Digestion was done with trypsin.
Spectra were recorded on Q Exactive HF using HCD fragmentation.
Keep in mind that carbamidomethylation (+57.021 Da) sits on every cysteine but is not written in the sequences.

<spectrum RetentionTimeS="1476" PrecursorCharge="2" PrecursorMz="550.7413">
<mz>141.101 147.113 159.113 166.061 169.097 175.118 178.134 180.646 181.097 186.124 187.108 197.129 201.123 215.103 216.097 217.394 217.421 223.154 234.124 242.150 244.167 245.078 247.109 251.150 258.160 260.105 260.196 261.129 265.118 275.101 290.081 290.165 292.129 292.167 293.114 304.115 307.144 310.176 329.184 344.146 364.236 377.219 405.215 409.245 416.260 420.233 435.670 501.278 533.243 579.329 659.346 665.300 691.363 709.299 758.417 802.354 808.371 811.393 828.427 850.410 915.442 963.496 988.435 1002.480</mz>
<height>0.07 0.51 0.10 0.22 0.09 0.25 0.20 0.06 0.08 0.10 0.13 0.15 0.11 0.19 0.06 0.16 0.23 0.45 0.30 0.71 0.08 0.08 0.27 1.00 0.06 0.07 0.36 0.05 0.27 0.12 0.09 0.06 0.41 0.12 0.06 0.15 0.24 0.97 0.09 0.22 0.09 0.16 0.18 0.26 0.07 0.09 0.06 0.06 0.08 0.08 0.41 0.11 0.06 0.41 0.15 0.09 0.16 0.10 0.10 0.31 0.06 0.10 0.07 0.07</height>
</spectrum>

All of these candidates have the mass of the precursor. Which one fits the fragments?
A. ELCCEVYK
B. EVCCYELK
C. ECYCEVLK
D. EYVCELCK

Chosen: D (EYVCELCK). Count the b and y ions that match: 3 for A, 2 for B, 4 for C and 6 for D.

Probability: 95%
Peak annotations: [(147.113, "y1"), (265.118, "a2"), (275.101, "b2-H2O"), (293.114, "b2"), (307.144, "y2"), (420.233, "y3"), (709.299, "y5"), (808.371, "y6")]
Looks chimeric with: VDEVGGEALGR (2+), giving y1 175.118, b2 215.103, b3 344.146, y4 416.260, y7 659.346, y8 758.417, y10 1002.480